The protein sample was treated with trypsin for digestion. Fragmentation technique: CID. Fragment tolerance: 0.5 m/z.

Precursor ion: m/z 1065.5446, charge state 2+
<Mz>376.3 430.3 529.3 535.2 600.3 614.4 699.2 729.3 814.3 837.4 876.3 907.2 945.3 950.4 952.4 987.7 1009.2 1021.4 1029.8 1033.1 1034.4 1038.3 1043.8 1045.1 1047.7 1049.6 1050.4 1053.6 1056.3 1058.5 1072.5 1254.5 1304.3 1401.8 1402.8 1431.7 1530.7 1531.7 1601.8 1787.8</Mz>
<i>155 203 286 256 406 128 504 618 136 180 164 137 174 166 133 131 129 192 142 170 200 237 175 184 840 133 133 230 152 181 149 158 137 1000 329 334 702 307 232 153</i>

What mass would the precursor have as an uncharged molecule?
Taking the proton mass 1.00728 off the m/z and then multiplying by 2 gives 2129.075 Da.

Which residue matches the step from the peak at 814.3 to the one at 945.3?
A difference of 131.0 is observed; it matches methionine (M), residue mass 131.0.

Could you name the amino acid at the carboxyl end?
Lysine, symbol K.

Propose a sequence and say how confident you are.
* (+229.16)-LSVAPEMDIMDYC(+57.02)K(+229.16) - 90%

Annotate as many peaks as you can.
mz,ion
376.3,y1
430.3,b2
529.3,b3
600.3,b4
699.2,y3
814.3,y4
945.3,y5
1056.3,precursor-H2O++
1058.5,y6
1072.5,b8
1304.3,y8
1431.7,b11
1530.7,y10
1531.7,y10 M+1
1601.8,y11
1787.8,y13

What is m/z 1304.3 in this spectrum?
The annotation at m/z 1304.3 is y8, which stands for the last 8 residues (MDIMDYCK), charge 1+.

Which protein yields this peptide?
Ubiquitin thioesterase otulin (OTULIN, Q96BN8), residues 80 to 93.

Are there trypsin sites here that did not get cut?
There are none.

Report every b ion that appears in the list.
b2, b3, b4, b8 and b11.